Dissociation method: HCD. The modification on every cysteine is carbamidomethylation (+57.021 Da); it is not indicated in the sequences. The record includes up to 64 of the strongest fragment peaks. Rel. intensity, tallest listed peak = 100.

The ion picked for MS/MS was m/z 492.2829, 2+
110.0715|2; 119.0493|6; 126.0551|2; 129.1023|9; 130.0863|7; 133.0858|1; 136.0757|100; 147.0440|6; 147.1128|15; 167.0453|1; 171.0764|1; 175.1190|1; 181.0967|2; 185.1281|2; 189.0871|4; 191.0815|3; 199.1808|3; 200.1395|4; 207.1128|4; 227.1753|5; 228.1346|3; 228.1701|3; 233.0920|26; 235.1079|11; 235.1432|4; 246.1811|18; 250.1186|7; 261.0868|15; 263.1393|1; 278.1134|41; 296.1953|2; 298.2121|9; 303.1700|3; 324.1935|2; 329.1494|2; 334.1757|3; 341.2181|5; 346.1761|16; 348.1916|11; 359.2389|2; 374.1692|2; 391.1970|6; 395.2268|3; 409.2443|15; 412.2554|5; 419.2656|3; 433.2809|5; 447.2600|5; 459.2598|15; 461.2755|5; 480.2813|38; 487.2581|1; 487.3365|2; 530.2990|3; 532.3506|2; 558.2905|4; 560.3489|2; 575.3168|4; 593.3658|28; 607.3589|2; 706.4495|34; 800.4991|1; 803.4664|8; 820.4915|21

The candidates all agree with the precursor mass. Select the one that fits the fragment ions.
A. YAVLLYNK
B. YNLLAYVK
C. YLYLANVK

The answer is YNLLAYVK, option B. Matches (b and y ions) = 6 for A, 10 for B and 3 for C.

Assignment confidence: 99%
Annotation: 129.1023 y1-H2O, 130.0863 y1-NH3, 136.0757 imm. Y, 147.1128 y1, 185.1281 internal LA, 199.1808 internal LL-CO, 200.1395 internal NL-CO, 207.1128 internal AY-CO, 227.1753 internal LL, 228.1346 internal NL, 228.1701 y2-H2O, 235.1079 internal AY, 235.1432 internal YV-CO, 246.1811 y2, 250.1186 a2, 261.0868 b2-NH3, 263.1393 internal YV, 278.1134 b2, 298.2121 internal LLA, 334.1757 internal AYV, 341.2181 internal NLL, 348.1916 internal LAY, 374.1692 b3-NH3, 391.1970 b3, 409.2443 y3, 412.2554 internal NLLA, 447.2600 internal LAYV, 461.2755 internal LLAY, 480.2813 y4, 487.2581 b4-NH3, 558.2905 b5-NH3, 575.3168 b5, 593.3658 y5, 706.4495 y6, 803.4664 y7-NH3, 820.4915 y7